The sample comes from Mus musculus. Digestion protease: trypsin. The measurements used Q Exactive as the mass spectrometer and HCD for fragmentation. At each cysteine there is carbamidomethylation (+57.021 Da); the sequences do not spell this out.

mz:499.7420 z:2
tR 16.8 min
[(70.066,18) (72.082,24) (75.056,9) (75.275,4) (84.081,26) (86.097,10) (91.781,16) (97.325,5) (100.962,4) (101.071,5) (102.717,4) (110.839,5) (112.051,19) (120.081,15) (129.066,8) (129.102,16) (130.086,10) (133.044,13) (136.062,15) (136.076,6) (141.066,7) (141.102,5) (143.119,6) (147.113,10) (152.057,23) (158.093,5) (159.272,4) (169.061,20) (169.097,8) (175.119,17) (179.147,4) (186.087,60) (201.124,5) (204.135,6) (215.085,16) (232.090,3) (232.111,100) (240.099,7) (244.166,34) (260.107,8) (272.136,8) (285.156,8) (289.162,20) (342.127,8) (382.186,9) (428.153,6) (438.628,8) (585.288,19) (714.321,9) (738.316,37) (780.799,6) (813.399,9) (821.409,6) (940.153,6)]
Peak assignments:
mz,ion
186.087,b2+
244.166,y2+
84.081,immonium K-NH3
72.082,immonium V
169.061,b2-NH3+
585.288,y5+
70.066,immonium P
129.102,y1-H2O+
147.113,y1+
130.086,y1-NH3+
813.399,y7+
285.156,b3+
342.127,PED internal
101.071,immonium Q
158.093,a2+
Plausible peptides:
1) GQVEPEDPK | 99%
Error: -2.2 ppm
Cleavages seen: 5 of 8
Organism: Mus musculus